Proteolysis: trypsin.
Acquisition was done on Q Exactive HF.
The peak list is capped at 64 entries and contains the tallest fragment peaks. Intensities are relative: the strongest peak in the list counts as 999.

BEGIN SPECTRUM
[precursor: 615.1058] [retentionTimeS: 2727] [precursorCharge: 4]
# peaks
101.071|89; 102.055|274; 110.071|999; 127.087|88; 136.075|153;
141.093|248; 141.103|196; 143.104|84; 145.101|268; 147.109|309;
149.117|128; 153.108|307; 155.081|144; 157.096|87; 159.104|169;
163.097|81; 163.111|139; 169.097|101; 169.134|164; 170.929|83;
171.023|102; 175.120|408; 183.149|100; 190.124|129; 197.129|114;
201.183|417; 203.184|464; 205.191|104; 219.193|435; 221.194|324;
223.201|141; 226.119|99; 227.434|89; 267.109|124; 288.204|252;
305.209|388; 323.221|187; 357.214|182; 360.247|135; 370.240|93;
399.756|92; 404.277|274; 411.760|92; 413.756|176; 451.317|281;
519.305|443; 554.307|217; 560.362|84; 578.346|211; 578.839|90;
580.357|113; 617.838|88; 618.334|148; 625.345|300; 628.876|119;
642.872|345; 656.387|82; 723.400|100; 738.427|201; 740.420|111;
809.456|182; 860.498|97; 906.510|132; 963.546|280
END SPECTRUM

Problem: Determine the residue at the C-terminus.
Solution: R (arginine).

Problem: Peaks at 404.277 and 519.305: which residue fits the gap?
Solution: Delta = 115.028; match: aspartate (D) (residue mass 115.027).

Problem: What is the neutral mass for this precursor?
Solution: The m/z less the proton mass (1.00728), all multiplied by 4, is 2456.394 Da.

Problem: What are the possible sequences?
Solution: [+304.2054]-VDFGK[+304.2054]EPLGPALAHELR, probability 99%

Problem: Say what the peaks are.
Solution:
mz,ion
102.055,E immonium
110.071,H immonium
175.120,y1
226.119,int. GPA
288.204,y2
404.277,b1
519.305,b2
554.307,y4
578.346,b5++
578.839,y11-NH3++
625.345,y5
642.872,b6++
723.400,b4
738.427,y6
809.456,y7
860.498,b11++
906.510,y8
963.546,y9

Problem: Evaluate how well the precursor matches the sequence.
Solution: Theoretical m/z = 615.1073, thus error = -2.4 ppm.

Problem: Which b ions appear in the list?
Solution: b1, b2, b4, b5, b6 and b11.

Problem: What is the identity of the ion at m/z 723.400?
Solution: What appears at m/z 723.400 is b4, namely the first 4 residues (VDFG), charge 1+.